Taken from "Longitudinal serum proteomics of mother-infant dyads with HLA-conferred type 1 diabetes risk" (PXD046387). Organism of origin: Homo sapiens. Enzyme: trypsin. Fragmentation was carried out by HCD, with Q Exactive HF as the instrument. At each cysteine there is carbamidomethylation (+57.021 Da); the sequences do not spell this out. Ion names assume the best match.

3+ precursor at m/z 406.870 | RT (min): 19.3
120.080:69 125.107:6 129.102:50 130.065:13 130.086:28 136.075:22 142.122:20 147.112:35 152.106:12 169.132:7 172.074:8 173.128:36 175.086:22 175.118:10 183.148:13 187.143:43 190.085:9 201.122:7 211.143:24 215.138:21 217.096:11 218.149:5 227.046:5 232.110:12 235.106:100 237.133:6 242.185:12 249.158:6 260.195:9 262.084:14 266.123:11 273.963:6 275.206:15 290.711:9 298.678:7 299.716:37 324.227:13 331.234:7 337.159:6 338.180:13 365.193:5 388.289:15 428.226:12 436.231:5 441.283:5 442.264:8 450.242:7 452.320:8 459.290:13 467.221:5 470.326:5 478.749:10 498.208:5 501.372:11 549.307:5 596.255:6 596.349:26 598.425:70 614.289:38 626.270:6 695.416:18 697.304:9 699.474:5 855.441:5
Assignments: y(1) at 147.112; y(2) at 260.195; y(3) at 331.234; y(4) at 459.290; y(5) at 596.349; y(5)(2+) at 298.678; y(6) at 695.416; y(7) at 855.441; y(7)(2+) at 428.226; y(8)(2+) at 478.749; y(1)-H2O at 129.102; y(1)-NH3 at 130.086; y(2)-H2O at 242.185; y(4)-H2O at 441.283; y(4)-NH3 at 442.264; a(2) at 235.106; int. HQA at 337.159; int. VHQ at 365.193; int. VHQA at 436.231; int. HQAL at 450.242; int. TCVH at 498.208; Imm-F at 120.080
Possible identities:
  DFTCVHQALK (99%)
Modified residues: only the fixed ones; Calculated monoisotopic mass: 1217.5863 Da; Explained intensity: 42%; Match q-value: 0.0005; Source protein: Plasma protease C1 inhibitor (SERPING1, P05155); Protein positions: 202-211; Organism: Homo sapiens